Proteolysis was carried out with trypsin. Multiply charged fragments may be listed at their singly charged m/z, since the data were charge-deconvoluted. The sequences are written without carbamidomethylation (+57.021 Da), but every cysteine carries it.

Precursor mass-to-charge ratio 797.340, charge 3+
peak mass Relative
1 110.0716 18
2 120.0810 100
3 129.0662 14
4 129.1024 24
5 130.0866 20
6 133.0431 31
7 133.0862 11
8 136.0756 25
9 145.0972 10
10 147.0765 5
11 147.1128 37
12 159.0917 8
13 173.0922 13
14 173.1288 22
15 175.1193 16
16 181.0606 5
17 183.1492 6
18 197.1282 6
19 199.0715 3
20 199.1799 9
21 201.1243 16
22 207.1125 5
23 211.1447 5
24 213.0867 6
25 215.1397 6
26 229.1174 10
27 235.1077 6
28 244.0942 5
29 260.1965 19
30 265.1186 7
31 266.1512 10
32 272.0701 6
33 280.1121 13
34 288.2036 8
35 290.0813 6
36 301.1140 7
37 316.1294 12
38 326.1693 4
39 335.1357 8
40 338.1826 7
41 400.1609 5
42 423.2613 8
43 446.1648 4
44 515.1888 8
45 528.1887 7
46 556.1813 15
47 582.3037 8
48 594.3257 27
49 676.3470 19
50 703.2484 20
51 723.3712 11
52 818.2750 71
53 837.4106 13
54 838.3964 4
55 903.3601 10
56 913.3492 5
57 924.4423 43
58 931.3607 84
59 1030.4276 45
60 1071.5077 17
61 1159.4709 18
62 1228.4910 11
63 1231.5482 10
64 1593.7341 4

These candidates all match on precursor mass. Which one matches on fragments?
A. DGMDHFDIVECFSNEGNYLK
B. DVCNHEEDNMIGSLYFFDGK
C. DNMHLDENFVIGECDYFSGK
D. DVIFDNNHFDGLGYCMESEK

Option A: DGMDHFDIVECFSNEGNYLK. Matched ions (b and y): 15 for A, 1 for B, 1 for C and 1 for D.

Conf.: 99%
Peak identities: 110.07 [immonium H] | 120.08 [immonium F] | 129.10 [y1-H2O] | 130.09 [y1-NH3] | 133.04 [immonium C(cam)] | 136.08 [immonium Y] | 147.11 [y1] | 201.12 [internal DI-CO] | 207.11 [internal FS-CO] | 229.12 [internal DI] | 235.11 [internal FS] | 244.09 [internal NE] | 260.20 [y2] | 272.07 [internal EC-H2O] | 290.08 [internal EC] | 301.11 [internal NEG] | 335.14 [internal GNY] | 400.16 [internal DHF] | 423.26 [y3] | 515.19 [internal DHFD] | 528.19 [a5] | 556.18 [b5] | 594.33 [y5] | 703.25 [b6] | 723.37 [y6] | 818.28 [b7] | 837.41 [y7] | 903.36 [a8] | 913.35 [b8-H2O] | 924.44 [y8] | 931.36 [b8] | 1030.43 [b9] | 1071.51 [y9] | 1159.47 [b10] | 1231.55 [y10]